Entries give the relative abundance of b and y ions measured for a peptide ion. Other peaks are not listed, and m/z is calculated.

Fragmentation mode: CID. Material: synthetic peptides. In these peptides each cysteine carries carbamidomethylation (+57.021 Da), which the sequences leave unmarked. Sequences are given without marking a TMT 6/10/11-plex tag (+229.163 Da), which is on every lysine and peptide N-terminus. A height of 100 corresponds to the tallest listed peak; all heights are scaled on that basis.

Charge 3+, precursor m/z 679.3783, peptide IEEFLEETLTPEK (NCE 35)
301.689 14 y3(2+)
343.254 2 b1
352.213 7 y4(2+)
376.276 6 y1
505.318 7 y2
588.321 2 y8(2+)
602.371 94 y3
644.864 1 y9(2+)
703.419 24 y4
718.398 100 y10(2+)
748.408 3 b4
816.503 1 y5
861.492 2 b5
990.535 2 b6
1119.577 1 b7
1220.625 1 b8
1434.757 1 b10
1435.788 4 y10

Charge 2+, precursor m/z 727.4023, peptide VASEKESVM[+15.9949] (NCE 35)
329.239 10 b1
400.276 5 b2
487.308 7 b3
551.829 31 b6(2+)
563.287 1 y8(2+)
595.345 20 b7(2+)
616.350 10 b4
644.879 100 b8(2+)
838.454 4 y5
967.497 1 y6
973.608 2 b5
1054.529 5 y7
1102.651 2 b6
1125.566 9 y8
1189.683 1 b7
1288.751 2 b8

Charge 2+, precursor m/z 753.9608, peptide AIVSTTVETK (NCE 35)
376.276 20 y1
414.291 67 b2
477.323 48 y2
513.360 56 b3
600.392 26 b4
606.366 40 y3
701.440 16 b5
705.434 33 y4
802.487 17 b6
806.482 31 y5
901.556 16 b7
907.530 35 y6
994.562 100 y7
1030.598 37 b8
1093.630 44 y8
1131.646 13 b9

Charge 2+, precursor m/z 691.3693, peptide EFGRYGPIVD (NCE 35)
233.113 1 y2
441.737 3 b5(2+)
443.250 2 y4
470.248 6 b6(2+)
500.271 1 y5
518.774 30 b7(2+)
563.303 1 b3
575.316 100 b8(2+)
624.851 71 b9(2+)
663.335 10 y6
719.404 2 b4
882.467 7 b5
939.489 8 b6
1149.625 9 b8

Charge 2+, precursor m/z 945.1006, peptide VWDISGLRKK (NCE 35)
329.239 8 b1
376.276 6 y1
515.318 3 b2
530.374 2 y5(2+)
573.890 3 y6(2+)
630.345 100 b3
687.945 6 y8(2+)
733.534 7 y2
743.429 9 b4
757.466 10 b9(2+)
780.985 10 y9(2+)
830.461 8 b5
887.482 6 b6
889.635 4 y3
1000.567 3 b7
1002.719 2 y4
1059.740 7 y5
1146.772 11 y6
1156.668 6 b8
1259.856 37 y7
1374.883 4 y8
1513.926 2 b9
1560.963 10 y9

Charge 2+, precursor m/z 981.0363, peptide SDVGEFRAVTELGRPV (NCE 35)
428.262 1 y4
432.229 11 b2
531.298 3 b3
541.346 12 y5
588.319 3 b4
622.859 12 y11(2+)
646.346 1 b10(2+)
670.388 3 y6
710.867 4 b11(2+)
715.891 16 y13(2+)
717.362 12 b5
765.425 100 y14(2+)
767.409 5 b12(2+)
771.436 4 y7
795.920 4 b13(2+)
822.939 6 y15(2+)
864.430 8 b6
870.504 3 y8
873.970 46 b14(2+)
922.497 17 b15(2+)
941.541 11 y9
1020.531 3 b7
1190.637 1 b9
1244.711 10 y11
1291.684 1 b10
1420.727 11 b11
1430.775 1 y13
1529.844 4 y14
1533.811 1 b12
1590.833 1 b13

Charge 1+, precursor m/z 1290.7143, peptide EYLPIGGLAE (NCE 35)
359.213 1 b1
522.276 56 b2
635.360 100 b3
656.361 26 y7
732.413 9 b4
769.445 6 y8
845.497 30 b5
902.518 13 b6
932.509 4 y9
959.540 16 b7
1072.624 21 b8
1143.661 16 b9